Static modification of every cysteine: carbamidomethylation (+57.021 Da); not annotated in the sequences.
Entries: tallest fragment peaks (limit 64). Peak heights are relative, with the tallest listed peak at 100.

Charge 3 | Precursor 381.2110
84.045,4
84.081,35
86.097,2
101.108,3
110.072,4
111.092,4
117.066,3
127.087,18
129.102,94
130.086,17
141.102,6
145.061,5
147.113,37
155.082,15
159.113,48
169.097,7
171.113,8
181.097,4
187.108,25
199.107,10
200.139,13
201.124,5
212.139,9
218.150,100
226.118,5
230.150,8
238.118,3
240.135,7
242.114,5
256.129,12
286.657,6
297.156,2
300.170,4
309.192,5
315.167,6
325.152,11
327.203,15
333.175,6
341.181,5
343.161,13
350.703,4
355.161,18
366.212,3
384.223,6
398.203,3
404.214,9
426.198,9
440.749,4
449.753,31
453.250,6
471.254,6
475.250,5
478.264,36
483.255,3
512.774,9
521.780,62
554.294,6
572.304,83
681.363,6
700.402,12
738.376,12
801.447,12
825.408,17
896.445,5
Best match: VSGPTKPAADAK [99%]
Theoretical neutral mass: 1140.6139 Da | Error: -2.4 ppm | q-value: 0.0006 | Observed mass: 1140.611 Da | Stretches of unproven order: none
Peak annotations:
84.081,Imm-K-NH3
101.108,Imm-K
117.066,internal SG-CO
127.087,internal GP-CO
129.102,y1-H2O
130.086,y1-NH3
145.061,internal SG
147.113,y1
155.082,internal GP
159.113,a2
169.097,b2-H2O
171.113,internal PT-CO
181.097,internal PT-H2O
187.108,b2
199.107,internal PT
200.139,y2-H2O
201.124,y2-NH3
212.139,internal TK-H2O
218.150,y2
226.118,b3-H2O
230.150,internal TK
238.118,internal GPT-H2O
240.135,internal PAA
242.114,internal SGP
256.129,internal GPT
286.657,y6^2
300.170,y9^3
309.192,internal PTK-H2O
315.167,y3-H2O
327.203,internal PTK
333.175,y3
341.181,b4
343.161,internal SGPT
350.703,y7^2
355.161,internal PAAD
384.223,internal GPTK
404.214,y4
426.198,internal PAADA
440.749,y9-H2O^2
449.753,y9^2
475.250,y5
478.264,y10^2
512.774,y11-H2O^2
521.780,y11^2
554.294,y6-H2O
572.304,y6
700.402,y7
801.447,y8

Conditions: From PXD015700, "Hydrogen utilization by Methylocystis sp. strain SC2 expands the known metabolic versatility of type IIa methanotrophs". Organism: Methylocystis hydrogenophila. Experimental condition: strain: SC2; material: cells. Proteins were proteolysed with trypsin. For these measurements the instrument was Q Exactive.